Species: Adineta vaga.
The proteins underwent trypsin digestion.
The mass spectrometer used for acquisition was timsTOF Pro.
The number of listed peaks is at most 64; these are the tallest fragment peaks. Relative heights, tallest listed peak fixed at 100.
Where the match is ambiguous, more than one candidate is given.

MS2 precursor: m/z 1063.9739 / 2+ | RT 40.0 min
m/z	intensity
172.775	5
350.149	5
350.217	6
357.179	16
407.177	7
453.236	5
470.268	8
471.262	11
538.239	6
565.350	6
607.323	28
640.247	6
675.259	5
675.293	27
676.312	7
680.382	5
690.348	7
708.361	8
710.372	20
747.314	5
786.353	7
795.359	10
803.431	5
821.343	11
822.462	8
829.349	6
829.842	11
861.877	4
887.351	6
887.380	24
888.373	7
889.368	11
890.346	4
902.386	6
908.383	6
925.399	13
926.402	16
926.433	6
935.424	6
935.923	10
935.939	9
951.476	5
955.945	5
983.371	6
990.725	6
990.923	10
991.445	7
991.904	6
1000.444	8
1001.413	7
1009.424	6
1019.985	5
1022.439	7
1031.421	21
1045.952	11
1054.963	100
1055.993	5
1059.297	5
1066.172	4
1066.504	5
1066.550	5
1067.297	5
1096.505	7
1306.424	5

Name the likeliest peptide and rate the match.
EQVLHTLC(cam)DGSPDHMEMK
How sure: very high
Alternative assignments: none close

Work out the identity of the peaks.
350.149: internal PDH
357.179: b3
453.236: b4-NH3
470.268: b4
538.239: y4
607.323: b5
675.293: y5
786.353: b14-H2O²⁺
795.359: b14²⁺
829.349: y14²⁺
887.380: y7
925.399: b16²⁺
935.424: y16²⁺
935.923: y16²⁺ iso1
990.923: b17²⁺
1054.963: prec-H2O²⁺
1096.505: b9

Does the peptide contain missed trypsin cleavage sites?
No, none.

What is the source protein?
HEAT repeat domain-containing protein (BJG266_LOCUS47377, A0A816FX80, Adineta steineri), residues 79 to 96; it is shared, with other genes numbering 6.

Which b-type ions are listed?
b3, b4, b5, b9, b14, b16 and b17.

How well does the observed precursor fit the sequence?
The theoretical value, m/z 1063.9688, yields a relative error of +4.8 ppm.